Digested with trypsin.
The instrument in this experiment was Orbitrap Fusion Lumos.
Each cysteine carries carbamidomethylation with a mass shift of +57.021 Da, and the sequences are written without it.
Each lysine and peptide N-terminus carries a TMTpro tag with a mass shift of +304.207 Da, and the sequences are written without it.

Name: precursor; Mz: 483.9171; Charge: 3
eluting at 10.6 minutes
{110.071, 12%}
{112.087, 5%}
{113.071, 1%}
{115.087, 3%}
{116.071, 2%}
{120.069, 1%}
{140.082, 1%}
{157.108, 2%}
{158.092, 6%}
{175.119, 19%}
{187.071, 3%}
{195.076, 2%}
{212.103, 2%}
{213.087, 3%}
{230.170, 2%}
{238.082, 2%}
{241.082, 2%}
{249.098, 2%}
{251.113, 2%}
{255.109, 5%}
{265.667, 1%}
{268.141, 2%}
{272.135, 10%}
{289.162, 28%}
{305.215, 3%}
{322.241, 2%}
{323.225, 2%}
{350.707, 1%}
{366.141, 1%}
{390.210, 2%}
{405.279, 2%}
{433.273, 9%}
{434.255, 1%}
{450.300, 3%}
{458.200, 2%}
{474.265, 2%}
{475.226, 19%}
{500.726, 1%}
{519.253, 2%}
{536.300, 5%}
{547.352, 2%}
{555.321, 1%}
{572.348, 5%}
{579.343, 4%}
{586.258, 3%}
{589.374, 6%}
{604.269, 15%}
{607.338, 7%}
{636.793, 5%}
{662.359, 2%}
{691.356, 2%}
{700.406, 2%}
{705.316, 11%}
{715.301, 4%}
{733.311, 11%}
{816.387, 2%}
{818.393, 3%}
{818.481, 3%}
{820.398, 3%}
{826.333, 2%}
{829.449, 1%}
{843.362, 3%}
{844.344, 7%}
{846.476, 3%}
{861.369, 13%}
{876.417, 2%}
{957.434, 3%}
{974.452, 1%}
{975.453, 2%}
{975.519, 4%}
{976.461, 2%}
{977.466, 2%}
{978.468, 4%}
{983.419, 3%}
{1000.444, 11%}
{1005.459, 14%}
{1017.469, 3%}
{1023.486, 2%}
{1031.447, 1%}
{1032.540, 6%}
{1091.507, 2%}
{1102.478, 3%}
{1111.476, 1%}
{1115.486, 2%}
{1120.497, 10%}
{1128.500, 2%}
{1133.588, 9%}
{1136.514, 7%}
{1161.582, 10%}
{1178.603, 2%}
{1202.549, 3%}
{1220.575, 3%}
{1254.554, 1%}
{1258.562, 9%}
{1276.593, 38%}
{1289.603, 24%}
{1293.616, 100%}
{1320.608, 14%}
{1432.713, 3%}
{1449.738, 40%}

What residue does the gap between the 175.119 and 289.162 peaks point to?
They sit 114.043 apart, and that matches asparagine (N) (residue mass 114.043).

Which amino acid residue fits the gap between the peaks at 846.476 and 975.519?
A difference of 129.043 is observed; it matches glutamate (E), residue mass 129.043.

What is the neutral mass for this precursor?
Result 1448.729 Da; calc: (m/z − 1.00728) × 3.

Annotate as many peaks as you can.
m/z 175.119: y1 +R
m/z 289.162: y2 +N
m/z 475.226: y4 +GE
m/z 604.269: y5 +E
m/z 733.311: y6 +E
m/z 861.369: y7 +Q
m/z 1017.469: y8 +R
m/z 433.273: b1 +Q
m/z 589.374: b2 +R
m/z 846.476: b4 +QE
m/z 975.519: b5 +E
m/z 1032.540: b6 +G
m/z 1161.582: b7 +E
m/z 157.108: y1-H2O
m/z 158.092: y1-NH3
m/z 272.135: y2-NH3
m/z 458.200: y4-NH3
m/z 586.258: y5-H2O
m/z 715.301: y6-H2O
m/z 843.362: y7-H2O
m/z 844.344: y7-NH3
m/z 1000.444: y8-NH3
m/z 500.726: y8-NH3 2+
m/z 572.348: b2-NH3
m/z 700.406: b3-NH3
m/z 350.707: b3-NH3 2+
m/z 829.449: b4-NH3
m/z 405.279: a1
m/z 818.481: a4
m/z 1133.588: a7
m/z 1449.738: precursor
m/z 112.087: immonium R-NH3
m/z 305.215: tag ion

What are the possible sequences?
QRQEEGENR (confidence 99%)

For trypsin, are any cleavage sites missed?
Total missed: 1 (after R2).